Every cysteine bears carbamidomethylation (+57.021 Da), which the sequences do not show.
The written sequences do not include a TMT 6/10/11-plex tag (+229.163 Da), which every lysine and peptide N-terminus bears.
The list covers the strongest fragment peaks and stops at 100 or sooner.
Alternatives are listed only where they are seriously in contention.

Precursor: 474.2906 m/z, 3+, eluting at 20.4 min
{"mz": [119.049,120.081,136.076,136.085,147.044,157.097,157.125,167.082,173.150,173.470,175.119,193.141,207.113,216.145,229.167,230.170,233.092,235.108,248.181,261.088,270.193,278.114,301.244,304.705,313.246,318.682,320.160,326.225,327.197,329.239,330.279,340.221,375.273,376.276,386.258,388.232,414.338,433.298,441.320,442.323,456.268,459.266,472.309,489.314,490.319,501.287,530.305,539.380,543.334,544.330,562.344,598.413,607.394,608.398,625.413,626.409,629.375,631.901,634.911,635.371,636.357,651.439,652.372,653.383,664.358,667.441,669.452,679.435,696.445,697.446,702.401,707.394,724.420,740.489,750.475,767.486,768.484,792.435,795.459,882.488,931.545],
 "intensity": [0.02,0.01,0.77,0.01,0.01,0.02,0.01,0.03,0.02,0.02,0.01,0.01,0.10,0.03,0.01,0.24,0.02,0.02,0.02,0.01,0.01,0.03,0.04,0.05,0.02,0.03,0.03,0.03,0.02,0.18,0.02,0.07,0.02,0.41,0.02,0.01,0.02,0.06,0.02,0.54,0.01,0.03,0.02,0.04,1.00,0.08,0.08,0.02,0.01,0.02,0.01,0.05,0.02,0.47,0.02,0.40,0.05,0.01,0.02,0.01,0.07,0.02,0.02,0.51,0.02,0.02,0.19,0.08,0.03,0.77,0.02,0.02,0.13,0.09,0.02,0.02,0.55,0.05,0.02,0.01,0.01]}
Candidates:
1. VLPSAAYNK (confidence 0.99)
Precursor mass error: +0.6 ppm
Share of listed intensity explained: 84%
Bond coverage: 8 of 8
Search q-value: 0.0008
From protein: Uncharacterized protein (CHLRE_18g748297v5, A0A2K3CNH2)
Taxon: Chlamydomonas reinhardtii
Residues whose order the peaks leave open: none
Peak annotations: 136.08 is imm Y, 207.11 is int(AY-CO), 230.17 is whole tag, 235.11 is int(AY), 278.11 is int(YN), 301.24 is a1, 318.68 is y3-NH3^2+, 327.20 is y3^2+, 329.24 is b1, 376.28 is y1, 442.32 is b2, 472.31 is y2-H2O, 490.32 is y2, 539.38 is b3, 598.41 is a4, 608.40 is b4-H2O, 626.41 is b4, 635.37 is y3-H2O, 636.36 is y3-NH3, 653.38 is y3, 669.45 is a5, 679.44 is b5-H2O, 697.45 is b5, 707.39 is y4-NH3, 724.42 is y4, 740.49 is a6, 750.48 is b6-H2O, 768.48 is b6, 795.46 is y5, 882.49 is y6, 931.55 is b7

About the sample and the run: The analysed material came from Chlamydomonas reinhardtii. Experimental condition: material: extracellular vesicles from culture medium. Proteolysis: trypsin. The mass spectrometer used was Orbitrap Fusion, with HCD as the fragmentation method.